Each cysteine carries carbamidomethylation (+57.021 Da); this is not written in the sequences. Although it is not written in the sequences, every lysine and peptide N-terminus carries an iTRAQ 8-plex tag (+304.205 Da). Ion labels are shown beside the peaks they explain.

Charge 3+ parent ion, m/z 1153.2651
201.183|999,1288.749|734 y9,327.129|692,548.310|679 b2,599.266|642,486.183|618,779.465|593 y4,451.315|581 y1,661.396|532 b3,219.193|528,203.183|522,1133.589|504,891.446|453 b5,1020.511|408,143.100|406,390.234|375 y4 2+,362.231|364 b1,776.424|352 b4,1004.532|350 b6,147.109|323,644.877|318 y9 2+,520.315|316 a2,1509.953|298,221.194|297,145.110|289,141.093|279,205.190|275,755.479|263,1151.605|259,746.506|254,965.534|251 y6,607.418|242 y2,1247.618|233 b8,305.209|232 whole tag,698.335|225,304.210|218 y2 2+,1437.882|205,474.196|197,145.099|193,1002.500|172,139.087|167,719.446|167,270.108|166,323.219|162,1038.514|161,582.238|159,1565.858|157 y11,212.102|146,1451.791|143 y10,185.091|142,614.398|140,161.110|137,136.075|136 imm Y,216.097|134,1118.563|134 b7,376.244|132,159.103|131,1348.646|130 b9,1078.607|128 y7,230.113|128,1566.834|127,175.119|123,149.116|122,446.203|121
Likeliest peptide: GWIN[Deamidated]DINETQNTTVNYPIIADGDRK picked at isotope +1
Conf.: fair
Not ruled out: GWIN[Deamidated]DINETQNTTVN[Deamidated]YPIIADGDRK (speculative)
Neutral mass: 3456.773 Da (M+1 peak)

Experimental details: Sample: Microcystis aeruginosa. The study asks how phosphorus limitation changes the proteome of the bloom-forming cyanobacterium Microcystis aeruginosa FACHB-905 and its microcystin production. Cultures were grown for 7 days at 5.4, 0.054 or 0 mg/L phosphorus, and biological replicates were combined in one 8-plex iTRAQ experiment. The runs are the 15 SCX fractions of that single labelled mixture. Sample details: strain: FACHB-905; material: cells; medium: BG-11 with varied phosphorus; time: 7 days; mixed conditions: phosphorus 5.4 mg/L (2 replicates), 0.054 mg/L (3 replicates), 0 mg/L (3 replicates); fraction: SCX fraction 10. Cleavage enzyme: trypsin. For these measurements the instrument was Q Exactive HF and fragmentation was done by HCD.